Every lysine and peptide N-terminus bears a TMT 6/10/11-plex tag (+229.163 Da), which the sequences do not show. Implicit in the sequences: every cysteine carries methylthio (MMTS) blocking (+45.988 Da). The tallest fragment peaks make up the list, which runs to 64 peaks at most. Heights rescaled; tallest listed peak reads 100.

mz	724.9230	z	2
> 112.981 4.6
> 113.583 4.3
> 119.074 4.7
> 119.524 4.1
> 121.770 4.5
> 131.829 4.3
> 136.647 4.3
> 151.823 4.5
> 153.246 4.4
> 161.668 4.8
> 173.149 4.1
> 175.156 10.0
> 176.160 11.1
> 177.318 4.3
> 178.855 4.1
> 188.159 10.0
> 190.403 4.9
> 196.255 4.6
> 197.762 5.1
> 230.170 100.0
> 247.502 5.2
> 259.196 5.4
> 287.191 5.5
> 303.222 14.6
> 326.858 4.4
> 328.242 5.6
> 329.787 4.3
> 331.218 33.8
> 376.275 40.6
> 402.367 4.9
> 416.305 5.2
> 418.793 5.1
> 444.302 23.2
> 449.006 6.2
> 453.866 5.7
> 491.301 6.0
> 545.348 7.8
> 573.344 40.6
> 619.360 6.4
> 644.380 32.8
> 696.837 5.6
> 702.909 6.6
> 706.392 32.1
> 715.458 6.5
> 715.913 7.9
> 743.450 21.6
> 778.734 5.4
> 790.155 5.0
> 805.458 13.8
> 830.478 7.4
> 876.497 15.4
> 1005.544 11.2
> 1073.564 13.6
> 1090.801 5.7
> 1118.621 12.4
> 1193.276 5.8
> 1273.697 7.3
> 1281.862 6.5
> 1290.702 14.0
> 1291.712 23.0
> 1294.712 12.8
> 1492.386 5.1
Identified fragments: y1 (376.275), y2 (491.301), y3 (619.360), y4 (706.392), y5 (805.458), y6 (876.497), y7 (1005.544), y8 (1118.621), b1 (331.218), b2 (444.302), b3 (573.344), b4 (644.380), b5 (743.450), b6 (830.478), b8 (1073.564), a1 (303.222), a2 (416.305), a3 (545.348), a5 (715.458), p-H2O 2+ (715.913), intact tag (230.170)
Top candidate: TLEAVSQDK
Match confidence: very strong, 99%
Calculated monoisotopic mass: 1447.8288 Da
Precursor error: +1.8 ppm
Explained intensity: 64%
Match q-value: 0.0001
From protein: Medium-chain acyl-CoA ligase ACSF2, mitochondrial (ACSF2, G1SI37)
Observed mass: 1447.831 Da

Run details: The analysed material came from Oryctolagus cuniculus. Sample details: strain: New Zealand White; material: left ventricular myocardium; tmt channels: daunorubicin-treated and saline control, 3 animals each. The protease used was trypsin. Mass spectrometer Q Exactive, fragmentation HCD.